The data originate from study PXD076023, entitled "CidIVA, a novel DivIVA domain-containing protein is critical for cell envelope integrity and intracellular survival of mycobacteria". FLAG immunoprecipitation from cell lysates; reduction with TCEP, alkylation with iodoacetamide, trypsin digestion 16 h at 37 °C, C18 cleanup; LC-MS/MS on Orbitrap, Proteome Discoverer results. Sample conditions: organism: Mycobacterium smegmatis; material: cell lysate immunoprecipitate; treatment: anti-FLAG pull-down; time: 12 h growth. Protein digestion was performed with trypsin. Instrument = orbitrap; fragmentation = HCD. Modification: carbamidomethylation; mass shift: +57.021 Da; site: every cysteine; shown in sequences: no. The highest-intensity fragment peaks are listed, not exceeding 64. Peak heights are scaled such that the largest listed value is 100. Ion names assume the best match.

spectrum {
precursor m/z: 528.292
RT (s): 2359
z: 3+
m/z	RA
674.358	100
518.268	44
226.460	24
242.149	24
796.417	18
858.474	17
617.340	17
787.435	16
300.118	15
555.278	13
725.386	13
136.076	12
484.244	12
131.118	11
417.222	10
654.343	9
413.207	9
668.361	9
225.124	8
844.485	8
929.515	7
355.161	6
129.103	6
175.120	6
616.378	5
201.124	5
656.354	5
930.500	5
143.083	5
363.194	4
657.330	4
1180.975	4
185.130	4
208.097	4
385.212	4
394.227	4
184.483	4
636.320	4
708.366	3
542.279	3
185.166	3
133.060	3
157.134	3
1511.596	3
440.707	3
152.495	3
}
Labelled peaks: 175.12 y1, 417.22 y3, 518.27 y4, 617.34 y5, 674.36 y6, 787.44 y7, 394.23 y7++, 858.47 y8, 929.52 y9, 242.15 b2, 654.34 b6, 725.39 b7, 796.42 b8, 656.35 y6-H2O, 657.33 y6-NH3, 225.12 b2-NH3, 708.37 b7-NH3, 143.08 int(AA), 157.13 int(LA-CO), 185.13 int(LA), 201.12 int(VT), 300.12 int(PSD), 484.24 int(PSDLA), 555.28 int(PSDLAA)
Possible peptides:
1. LQPSDLAALGVTNQR (firm, 99%)
PTMs: none; Chemical formula: C67H115N21O23; Calculated mass: 1581.8475 Da; Intensity explained: 72%; Backbone bonds with an ion: 9 of 14; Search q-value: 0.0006